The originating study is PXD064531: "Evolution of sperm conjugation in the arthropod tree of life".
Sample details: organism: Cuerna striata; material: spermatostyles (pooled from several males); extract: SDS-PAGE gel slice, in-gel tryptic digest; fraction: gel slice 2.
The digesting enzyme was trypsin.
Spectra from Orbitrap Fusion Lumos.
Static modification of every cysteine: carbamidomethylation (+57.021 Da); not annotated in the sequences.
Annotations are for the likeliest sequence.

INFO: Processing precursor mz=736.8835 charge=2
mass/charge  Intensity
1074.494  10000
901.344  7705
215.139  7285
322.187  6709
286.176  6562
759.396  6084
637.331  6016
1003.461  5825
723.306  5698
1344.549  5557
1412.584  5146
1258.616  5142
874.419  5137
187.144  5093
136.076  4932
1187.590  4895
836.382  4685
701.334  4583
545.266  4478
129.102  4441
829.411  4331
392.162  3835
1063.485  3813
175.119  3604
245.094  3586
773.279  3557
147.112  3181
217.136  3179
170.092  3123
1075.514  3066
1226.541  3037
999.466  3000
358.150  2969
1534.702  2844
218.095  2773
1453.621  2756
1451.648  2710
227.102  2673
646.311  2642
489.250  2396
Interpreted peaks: 175.119: y1 +R | 545.266: y5 | 646.311: y6 +T | 759.396: y7 +L | 874.419: y8 +D | 1003.461: y9 +E | 1074.494: y10 +A | 1187.590: y11 +I | 1258.616: y12 +A | 215.139: b2 +TL | 286.176: b3 +A | 187.144: a2
Candidate peptides:
* TLAIAEDLTPSGER | very high, 99%
Mods: none
Error: +0.4 ppm
Intensity explained: 37%
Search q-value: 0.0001
Precursor neutral mass: 1471.752 Da